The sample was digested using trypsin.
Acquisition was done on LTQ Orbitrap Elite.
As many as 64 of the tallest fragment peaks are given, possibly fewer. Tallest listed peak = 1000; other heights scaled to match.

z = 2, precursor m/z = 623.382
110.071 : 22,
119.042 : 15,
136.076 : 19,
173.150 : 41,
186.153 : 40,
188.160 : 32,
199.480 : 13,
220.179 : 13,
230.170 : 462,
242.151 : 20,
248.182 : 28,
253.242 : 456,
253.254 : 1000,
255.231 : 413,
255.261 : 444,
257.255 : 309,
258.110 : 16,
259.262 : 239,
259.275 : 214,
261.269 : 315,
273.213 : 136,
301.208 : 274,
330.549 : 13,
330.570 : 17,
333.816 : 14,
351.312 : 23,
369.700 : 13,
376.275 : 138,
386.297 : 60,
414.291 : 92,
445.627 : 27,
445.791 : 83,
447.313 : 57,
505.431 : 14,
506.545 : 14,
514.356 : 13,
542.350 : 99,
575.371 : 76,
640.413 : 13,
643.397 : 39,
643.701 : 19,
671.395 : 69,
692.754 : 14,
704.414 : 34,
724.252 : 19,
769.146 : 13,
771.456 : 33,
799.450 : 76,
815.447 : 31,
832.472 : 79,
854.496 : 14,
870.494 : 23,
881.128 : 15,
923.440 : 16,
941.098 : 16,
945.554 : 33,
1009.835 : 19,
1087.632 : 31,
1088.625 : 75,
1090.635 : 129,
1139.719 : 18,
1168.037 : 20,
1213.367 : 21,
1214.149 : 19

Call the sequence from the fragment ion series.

The precursor at m/z 623.382, charge 2+, has a neutral mass of 1244.749 Da.

The y ladder begins at 19.018 (water plus a proton) and is read from the C-terminus:
y1 376.275: +357.257 = K(+229.16)
y2 447.313: +71.038 = A
y3 575.371: +128.058 = Q
y4 704.414: +129.043 = E
y5 832.472: +128.058 = Q
y6 945.554: +113.082 = L/I
Delta mass, final y ion to intact peptide (MH+): 300.20 = A with the terminal +229.16

The b series goes from the N-terminus, and its starting value is a proton (1.007):
b1 301.208: +300.201 = A with the terminal +229.16
b2 414.291: +113.083 = L/I
b3 542.350: +128.059 = Q
b4 671.395: +129.045 = E
b5 799.450: +128.055 = Q
b6 870.494: +71.044 = A
Subtracting water and the last b ion from MH+: 357.25 = K(+229.16)

The matched peptide reads [TMT6plex]-AIQEQAK[TMT6plex] and has a calculated mass of 1244.749 Da. These steps cannot tell L from I.

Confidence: 0.99
Fragment ions: cleaved tag (230.170); b1 (301.208); y1 (376.275); a1 (273.213); b3 (542.350); b2 (414.291); y5 (832.472); y3 (575.371); b5 (799.450); b4 (671.395); a2 (386.297); y2 (447.313); a4 (643.397); y4 (704.414); y6 (945.554); a5 (771.456); y5-NH3 (815.447); b6 (870.494); a3 (514.356)